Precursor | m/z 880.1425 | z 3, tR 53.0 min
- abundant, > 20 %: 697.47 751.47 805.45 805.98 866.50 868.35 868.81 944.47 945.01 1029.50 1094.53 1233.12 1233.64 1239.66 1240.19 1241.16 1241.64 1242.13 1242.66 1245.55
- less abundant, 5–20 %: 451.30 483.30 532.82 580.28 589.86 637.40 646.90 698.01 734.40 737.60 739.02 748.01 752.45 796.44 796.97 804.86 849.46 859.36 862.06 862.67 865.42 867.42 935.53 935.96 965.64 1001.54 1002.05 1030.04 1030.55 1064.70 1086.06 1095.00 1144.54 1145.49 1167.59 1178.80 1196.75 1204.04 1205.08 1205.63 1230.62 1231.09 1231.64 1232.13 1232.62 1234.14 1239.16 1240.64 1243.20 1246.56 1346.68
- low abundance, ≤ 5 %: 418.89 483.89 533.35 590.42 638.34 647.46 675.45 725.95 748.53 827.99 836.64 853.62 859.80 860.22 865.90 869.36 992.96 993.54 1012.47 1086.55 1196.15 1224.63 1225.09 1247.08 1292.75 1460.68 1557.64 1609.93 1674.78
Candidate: [TMTpro]-K[TMTpro]VEVNNTTDYDNGEK[TMTpro]
Confidence in the match: 0.99
Modifications: a TMTpro tag on the N-terminus, a TMTpro tag on K1 and a TMTpro tag on K15
Molecular formula: C95[13C]21H187N23[15N]6O39
Monoisotopic mass: 2637.4068 Da
Error: -0.4 ppm
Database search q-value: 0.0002
From protein: L-arabinose-binding periplasmic protein AraF (KY5_6804c, A0A291QJR7)
Position in protein: 323-337
Protein's organism: Streptomyces formicae
Order not fixed by the main ion series: none
Fragment assignments:
451.30,y1
580.28,y2
637.40,y3
751.47,y4
866.50,y5
1029.50,y6
1144.54,y7
1245.55,y8
1346.68,y9
1460.68,y10
737.60,b1
836.64,b2
418.89,b2++
965.64,b3
483.30,b3++
1064.70,b4
532.82,b4++
1178.80,b5
589.86,b5++
1292.75,b6
646.90,b6++
697.47,b7++
748.01,b8++
1609.93,b9
805.45,b9++
944.47,b11++
1001.54,b12++
1030.04,b13++
1094.53,b14++
734.40,y4-NH3
849.46,y5-NH3
1012.47,y6-NH3
739.02,b8-H2O++
935.53,b11-H2O++
638.34,y3 isotope
752.45,y4 isotope
867.42,y5 isotope
1145.49,y7 isotope
1246.56,y8 isotope

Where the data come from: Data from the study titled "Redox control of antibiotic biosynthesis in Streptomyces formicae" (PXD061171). Sample origin: Streptomyces formicae. The sample: material: whole-cell biomass; medium: SFM agar; time: 5 days growth. Digestion protease: trypsin. The fragmentation method was CID, and the measurements were made on Orbitrap Eclipse. Expect fragment mass errors of up to 0.5 m/z.